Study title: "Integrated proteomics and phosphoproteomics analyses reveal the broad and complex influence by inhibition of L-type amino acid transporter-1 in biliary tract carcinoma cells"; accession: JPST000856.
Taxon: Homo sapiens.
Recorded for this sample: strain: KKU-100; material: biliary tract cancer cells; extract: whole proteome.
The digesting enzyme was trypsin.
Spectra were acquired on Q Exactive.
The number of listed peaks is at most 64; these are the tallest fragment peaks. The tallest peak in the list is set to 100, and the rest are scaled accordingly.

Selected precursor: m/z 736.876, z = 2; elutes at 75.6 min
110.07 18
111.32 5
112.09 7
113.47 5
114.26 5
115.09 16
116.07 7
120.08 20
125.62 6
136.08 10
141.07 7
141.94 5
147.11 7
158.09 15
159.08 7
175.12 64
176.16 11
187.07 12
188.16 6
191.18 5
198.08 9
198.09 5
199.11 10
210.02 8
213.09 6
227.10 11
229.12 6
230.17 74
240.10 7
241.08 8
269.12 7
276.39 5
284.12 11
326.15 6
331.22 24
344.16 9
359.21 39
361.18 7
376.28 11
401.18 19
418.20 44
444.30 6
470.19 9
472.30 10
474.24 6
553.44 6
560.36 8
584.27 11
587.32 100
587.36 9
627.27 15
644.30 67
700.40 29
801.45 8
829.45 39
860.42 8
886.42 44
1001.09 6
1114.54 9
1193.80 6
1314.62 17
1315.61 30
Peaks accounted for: {"y1": 175.12, "y3": 361.18, "y4": 418.20, "y6": 644.30, "y8": 886.42, "y10": 1114.54, "b1": 359.21, "b2": 472.30, "b3": 587.32, "b4": 700.40, "b5": 829.45, "y1-NH3": 158.09, "y3-NH3": 344.16, "y4-NH3": 401.18, "y6-NH3": 627.27, "a1": 331.22, "a2": 444.30, "a5": 801.45, "internal-EG-CO": 159.08, "internal-EG": 187.07, "internal-EP-CO": 199.11, "internal-EP": 227.10, "internal-LD": 229.12, "internal-PEG": 284.12, "internal-PEGGE": 470.19, "R-NH3 immonium": 112.09, "whole tag": 230.17}
Top hit: (+229.16)-ELDIEPEGGER (confidence 0.99)
Mods: a TMT 6/10/11-plex tag on the N-terminus
Monoisotopic mass: 1471.7357 Da
Intensity explained: 69%
Taxon: Homo sapiens
Observed mass: 1471.737 Da
Order not fixed by the main ion series: P6-E7, G9-E10